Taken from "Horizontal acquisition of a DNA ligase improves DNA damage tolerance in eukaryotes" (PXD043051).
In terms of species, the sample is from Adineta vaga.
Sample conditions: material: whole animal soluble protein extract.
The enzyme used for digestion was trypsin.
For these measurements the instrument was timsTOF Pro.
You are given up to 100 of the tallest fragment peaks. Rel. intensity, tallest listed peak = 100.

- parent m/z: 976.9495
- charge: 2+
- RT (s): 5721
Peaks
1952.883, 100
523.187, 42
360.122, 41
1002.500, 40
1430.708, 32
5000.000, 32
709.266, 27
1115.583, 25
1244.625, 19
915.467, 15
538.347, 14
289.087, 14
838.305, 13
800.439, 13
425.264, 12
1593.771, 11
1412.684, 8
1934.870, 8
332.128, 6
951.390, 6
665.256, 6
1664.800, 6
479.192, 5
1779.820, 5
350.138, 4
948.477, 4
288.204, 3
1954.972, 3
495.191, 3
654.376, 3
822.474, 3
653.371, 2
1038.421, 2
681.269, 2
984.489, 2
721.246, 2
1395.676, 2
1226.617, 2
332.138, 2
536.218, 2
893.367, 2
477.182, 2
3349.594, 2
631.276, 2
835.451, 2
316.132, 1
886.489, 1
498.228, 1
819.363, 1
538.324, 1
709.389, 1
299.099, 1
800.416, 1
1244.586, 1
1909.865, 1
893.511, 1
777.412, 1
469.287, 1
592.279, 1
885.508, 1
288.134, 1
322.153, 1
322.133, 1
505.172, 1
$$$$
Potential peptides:
1. (+42.01)-MDAYWELSDFDIHIR [0.99]
Modifications: acetylation on the N-terminus; Calculated monoisotopic mass: 1951.8774 Da; Explained intensity: 83%; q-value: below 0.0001; Measured neutral mass: 1951.884 Da; Residues whose order the peaks leave open: I14-R15
Annotation:
  288.204 y2
  289.087 b2
  332.128 a3
  360.122 b3
  425.264 y3
  479.192 int YWE
  495.191 a4
  505.172 b4-18
  523.187 b4
  538.347 y4
  592.279 int YWEL
  653.371 y5
  681.269 a5
  709.266 b5
  800.439 y6
  838.305 b6
  915.467 y7
  951.390 b7
  984.489 y8-18
  1002.500 y8
  1038.421 b8
  1115.583 y9
  1226.617 y10-18
  1244.625 y10
  1412.684 y11-18
  1430.708 y11
  1593.771 y12
  1664.800 y13
  1779.820 y14
  1952.883 precursor